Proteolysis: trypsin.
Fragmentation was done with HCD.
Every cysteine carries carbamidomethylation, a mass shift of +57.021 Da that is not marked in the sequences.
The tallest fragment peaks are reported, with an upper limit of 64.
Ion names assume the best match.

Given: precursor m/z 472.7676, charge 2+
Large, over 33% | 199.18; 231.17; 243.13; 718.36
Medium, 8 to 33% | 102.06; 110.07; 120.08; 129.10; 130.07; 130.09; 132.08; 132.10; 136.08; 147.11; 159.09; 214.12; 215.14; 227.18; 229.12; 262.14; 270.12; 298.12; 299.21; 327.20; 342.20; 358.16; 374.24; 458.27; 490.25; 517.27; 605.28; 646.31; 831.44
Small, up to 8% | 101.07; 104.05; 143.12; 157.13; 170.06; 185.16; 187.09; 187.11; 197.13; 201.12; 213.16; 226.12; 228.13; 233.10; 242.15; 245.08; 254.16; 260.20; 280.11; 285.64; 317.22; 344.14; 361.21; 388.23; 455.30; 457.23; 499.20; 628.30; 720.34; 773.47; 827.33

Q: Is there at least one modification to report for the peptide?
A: No, none to report.

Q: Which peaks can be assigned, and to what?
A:
mz,ion
147.11,y(1) +K
262.14,y(2) +D
361.21,y(3) +V
490.25,y(4) +E
605.28,y(5) +D
718.36,y(6) +I
831.44,y(7) +L
227.18,b(2) +IL
129.10,y(1)-H2O
130.09,y(1)-NH3
199.18,a(2)
342.20,int LID
344.14,int DEV
358.16,int IDE
457.23,int IDEV
102.06,imm E

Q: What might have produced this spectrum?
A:
#1 ILIDEVDK	0.99

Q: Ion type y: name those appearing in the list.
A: y1, y2, y3, y4, y5, y6 and y7.

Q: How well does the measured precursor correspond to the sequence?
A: Error -2.1 ppm vs. calculated m/z 472.7686.

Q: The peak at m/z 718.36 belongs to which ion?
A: Ion: y(6). m/z: 718.36. Corresponds to the last 6 residues (IDEVDK), charge 1+.

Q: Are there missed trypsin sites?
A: No missed sites.